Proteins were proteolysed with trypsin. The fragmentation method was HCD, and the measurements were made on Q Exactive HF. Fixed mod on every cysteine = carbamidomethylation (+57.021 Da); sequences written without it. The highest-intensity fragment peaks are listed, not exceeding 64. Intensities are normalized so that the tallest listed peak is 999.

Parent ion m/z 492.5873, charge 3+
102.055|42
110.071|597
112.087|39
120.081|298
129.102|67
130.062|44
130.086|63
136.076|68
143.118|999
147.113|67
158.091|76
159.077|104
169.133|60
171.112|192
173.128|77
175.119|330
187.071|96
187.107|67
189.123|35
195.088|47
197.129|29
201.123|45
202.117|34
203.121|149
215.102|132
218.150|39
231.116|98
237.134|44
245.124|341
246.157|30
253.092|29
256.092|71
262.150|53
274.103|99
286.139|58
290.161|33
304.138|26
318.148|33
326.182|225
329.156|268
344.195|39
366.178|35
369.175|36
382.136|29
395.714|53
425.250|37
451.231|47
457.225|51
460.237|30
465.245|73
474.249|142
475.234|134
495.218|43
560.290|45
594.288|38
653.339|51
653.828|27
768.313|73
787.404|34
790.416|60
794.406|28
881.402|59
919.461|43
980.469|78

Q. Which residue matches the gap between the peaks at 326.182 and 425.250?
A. Observed difference: 99.068. Matching residue: valine (V). Residue mass: 99.068.

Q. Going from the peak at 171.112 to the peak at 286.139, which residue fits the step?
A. Taking the difference yields 115.027, in agreement with aspartate (D), residue mass 115.027.

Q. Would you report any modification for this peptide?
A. No, none.

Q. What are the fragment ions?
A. a2 143.118 | immonium H 110.071 | y3 326.182 | b2 171.112 | int(DAS) 274.103 | int(HDIV) 465.245 | int(DAS-18) 256.092 | y7 790.416 | b3 286.139 | y7^2 395.714 | y8-18^2 451.231 | y10^2 560.290 | int(IEHD) 495.218 | y8 919.461 | immonium E 102.055 | y4 425.250 | y2 189.123 | int(HDI) 366.178 | y8^2 460.237 | int(EHD) 382.136

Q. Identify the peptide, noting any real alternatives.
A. GLDASIEHDIVHGL
ID confidence: secure, 99%